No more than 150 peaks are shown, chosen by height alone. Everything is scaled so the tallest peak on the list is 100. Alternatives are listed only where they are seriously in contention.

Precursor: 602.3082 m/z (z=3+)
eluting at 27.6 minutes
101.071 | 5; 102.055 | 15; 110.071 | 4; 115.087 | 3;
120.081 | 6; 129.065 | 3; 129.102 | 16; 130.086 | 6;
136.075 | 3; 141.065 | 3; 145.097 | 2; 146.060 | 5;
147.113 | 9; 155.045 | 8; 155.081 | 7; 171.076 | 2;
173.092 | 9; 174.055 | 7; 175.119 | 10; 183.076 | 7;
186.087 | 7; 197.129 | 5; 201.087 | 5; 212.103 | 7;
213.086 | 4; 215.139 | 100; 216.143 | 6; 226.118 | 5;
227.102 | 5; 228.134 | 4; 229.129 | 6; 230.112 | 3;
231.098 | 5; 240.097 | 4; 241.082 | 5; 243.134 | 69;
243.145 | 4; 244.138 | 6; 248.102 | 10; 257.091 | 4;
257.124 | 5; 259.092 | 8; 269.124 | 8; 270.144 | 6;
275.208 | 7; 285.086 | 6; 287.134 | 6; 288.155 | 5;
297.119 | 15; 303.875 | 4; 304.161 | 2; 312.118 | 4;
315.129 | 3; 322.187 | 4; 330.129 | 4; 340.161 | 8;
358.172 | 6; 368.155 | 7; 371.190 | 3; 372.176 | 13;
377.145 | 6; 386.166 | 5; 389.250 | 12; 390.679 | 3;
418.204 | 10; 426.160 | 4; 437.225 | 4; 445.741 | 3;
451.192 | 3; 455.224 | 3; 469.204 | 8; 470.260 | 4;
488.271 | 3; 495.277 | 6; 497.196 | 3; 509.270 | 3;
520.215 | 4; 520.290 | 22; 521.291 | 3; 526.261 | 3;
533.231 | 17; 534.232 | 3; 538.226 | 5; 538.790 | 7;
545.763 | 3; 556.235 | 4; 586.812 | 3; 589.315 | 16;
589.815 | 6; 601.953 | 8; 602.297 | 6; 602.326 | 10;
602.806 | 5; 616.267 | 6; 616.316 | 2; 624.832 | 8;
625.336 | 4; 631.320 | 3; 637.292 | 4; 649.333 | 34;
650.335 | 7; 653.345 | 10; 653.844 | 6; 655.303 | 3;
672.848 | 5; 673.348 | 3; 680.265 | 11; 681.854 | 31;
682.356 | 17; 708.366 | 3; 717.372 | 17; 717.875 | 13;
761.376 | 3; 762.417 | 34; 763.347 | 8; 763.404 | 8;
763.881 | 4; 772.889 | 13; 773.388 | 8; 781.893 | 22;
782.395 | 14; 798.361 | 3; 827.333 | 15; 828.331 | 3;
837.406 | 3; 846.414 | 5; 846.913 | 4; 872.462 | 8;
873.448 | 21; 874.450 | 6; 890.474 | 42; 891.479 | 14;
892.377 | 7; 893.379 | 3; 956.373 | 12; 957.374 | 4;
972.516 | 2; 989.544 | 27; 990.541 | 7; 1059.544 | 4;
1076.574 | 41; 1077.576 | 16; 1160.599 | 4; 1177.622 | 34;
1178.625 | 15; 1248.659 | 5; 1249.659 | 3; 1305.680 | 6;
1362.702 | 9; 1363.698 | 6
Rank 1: LEEAGGATSVQIEMNKK
Match confidence: confident, 99%
Close rivals: n/a
Modifications: none
Formula: C75H129N21O28S
Explained intensity: 73%
Assigned peaks:
- 101.071: Q immonium
- 102.055: E immonium
- 129.065: internal-AG
- 129.102: y1-H2O
- 130.086: y1-NH3
- 145.097: internal-AT-CO
- 147.113: y1
- 155.081: internal-AT-H2O
- 173.092: internal-AT
- 183.076: internal-EA-H2O
- 186.087: internal-AGG
- 201.087: internal-EA
- 212.103: internal-GAT-H2O
- 215.139: a2
- 216.143: a2 iso1
- 228.134: internal-VQ
- 230.112: internal-GAT
- 231.098: internal-EE-CO
- 241.082: internal-EE-H2O
- 243.134: b2
- 243.145: internal-NK
- 244.138: b2 iso1
- 257.124: internal-AGGA
- 259.092: internal-EE
- 270.144: internal-TSV-H2O
- 275.208: y2
- 287.134: internal-GGAT
- 288.155: internal-TSV
- 312.118: internal-EEA-H2O
- 315.129: internal-EAGG
- 330.129: internal-EEA
- 371.190: internal-QIE
- 372.176: b3
- 389.250: y3
- 437.225: y7-NH3 2+
- 445.741: y7 2+
- 470.260: internal-VQIE
- 495.277: y8 2+
- 520.290: y4
- 521.291: y4 iso1
- 538.790: y9 2+
- 589.315: y10 2+
- 589.815: y10 2+ iso1
- 616.316: y11-NH3 2+
- 624.832: y11 2+
- 625.336: y11 2+ iso1
- 631.320: y5-H2O
- 649.333: y5
- 650.335: y5 iso1
- 653.345: y12 2+
- 653.844: y12 2+ iso1
- 672.848: y13-H2O 2+
- 673.348: y13-H2O 2+ iso1
- 681.854: y13 2+
- 682.356: y13 2+ iso1
- 708.366: y14-H2O 2+
- 717.372: y14 2+
- 717.875: y14 2+ iso1
- 762.417: y6
- 772.889: y15-H2O 2+
- 773.388: y15-H2O 2+ iso1
- 781.893: y15 2+
- 782.395: y15 2+ iso1
- 798.361: b9-H2O
- 837.406: y16-H2O 2+
- 846.414: y16 2+
- 846.913: y16 2+ iso1
- 872.462: y7-H2O
- 873.448: y7-NH3
- 874.450: y7-NH3 iso1
- 890.474: y7
- 891.479: y7 iso1
- 972.516: y8-NH3
- 989.544: y8
- 990.541: y8 iso1
- 1059.544: y9-NH3
- 1076.574: y9
- 1077.576: y9 iso1
- 1160.599: y10-NH3
- 1177.622: y10
- 1178.625: y10 iso1
- 1248.659: y11
- 1249.659: y11 iso1
- 1305.680: y12
- 1362.702: y13
- 1363.698: y13 iso1

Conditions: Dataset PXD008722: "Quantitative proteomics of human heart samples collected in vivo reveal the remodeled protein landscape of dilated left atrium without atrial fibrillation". The sample under study is from Homo sapiens. Experimental condition: material: right atrium biopsy; clinical group: mitral valve regurgitation; fraction: 1. Protease: trypsin. Fragmentation: HCD; instrument: Q Exactive.